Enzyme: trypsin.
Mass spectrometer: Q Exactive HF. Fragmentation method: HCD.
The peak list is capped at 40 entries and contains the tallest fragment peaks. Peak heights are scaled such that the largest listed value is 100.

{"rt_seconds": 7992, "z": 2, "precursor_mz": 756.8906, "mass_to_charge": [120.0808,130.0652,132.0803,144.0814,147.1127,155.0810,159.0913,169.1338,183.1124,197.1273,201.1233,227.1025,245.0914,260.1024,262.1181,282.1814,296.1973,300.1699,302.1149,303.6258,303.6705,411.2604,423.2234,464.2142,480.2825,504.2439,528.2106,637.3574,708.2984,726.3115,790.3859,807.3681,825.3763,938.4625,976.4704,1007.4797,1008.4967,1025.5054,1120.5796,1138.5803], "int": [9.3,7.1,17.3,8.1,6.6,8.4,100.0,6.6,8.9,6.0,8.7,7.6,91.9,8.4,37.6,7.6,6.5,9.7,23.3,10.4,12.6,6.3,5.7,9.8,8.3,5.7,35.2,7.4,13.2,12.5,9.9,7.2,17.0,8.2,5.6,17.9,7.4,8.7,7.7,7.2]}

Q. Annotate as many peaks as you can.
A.
- 155.0810: b2
- 159.0913: imm. W
- 183.1124: internal-TV-H2O
- 201.1233: internal-TV
- 227.1025: internal-PE
- 262.1181: y2
- 300.1699: internal-LW
- 302.1149: b3
- 411.2604: internal-PTVL
- 464.2142: b5-CH4SO
- 528.2106: b5
- 637.3574: internal-PEPTVL
- 708.2984: b7-H2O
- 726.3115: b7
- 807.3681: b8-H2O
- 825.3763: b8
- 938.4625: b9
- 1007.4797: b10-H2O
- 1138.5803: b11

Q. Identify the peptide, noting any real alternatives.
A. PGM[Oxidation]PEPTVLSLLWG
Conf.: 0.99
Not ruled out: none close